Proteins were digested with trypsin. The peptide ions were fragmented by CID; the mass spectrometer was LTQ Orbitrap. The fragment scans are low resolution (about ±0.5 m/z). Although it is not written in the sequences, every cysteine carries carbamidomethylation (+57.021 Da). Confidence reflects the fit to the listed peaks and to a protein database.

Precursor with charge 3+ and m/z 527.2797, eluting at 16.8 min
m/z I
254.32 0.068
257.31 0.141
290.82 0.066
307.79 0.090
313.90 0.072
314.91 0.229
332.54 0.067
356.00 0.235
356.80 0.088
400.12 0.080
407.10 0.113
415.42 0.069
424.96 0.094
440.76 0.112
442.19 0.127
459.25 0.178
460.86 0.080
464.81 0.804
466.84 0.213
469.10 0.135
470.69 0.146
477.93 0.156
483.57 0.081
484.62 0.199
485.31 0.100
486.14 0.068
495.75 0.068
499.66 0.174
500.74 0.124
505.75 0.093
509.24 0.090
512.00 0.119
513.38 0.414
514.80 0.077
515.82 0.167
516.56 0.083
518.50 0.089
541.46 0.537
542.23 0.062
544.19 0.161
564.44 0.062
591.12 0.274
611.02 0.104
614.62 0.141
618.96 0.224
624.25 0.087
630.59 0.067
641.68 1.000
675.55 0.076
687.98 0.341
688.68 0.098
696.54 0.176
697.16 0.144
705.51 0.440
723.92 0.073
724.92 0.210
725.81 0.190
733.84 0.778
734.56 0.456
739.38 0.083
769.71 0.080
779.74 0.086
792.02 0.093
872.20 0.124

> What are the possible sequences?
IGQTVTHNDTPQIR
Match probability: 99%

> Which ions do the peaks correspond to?
257.31: y4++, 307.79: y5++, 400.12: b4, 513.38: y4, 541.46: y9++, 591.12: y10++, 641.68: y11++, 705.51: y12++, 733.84: y13++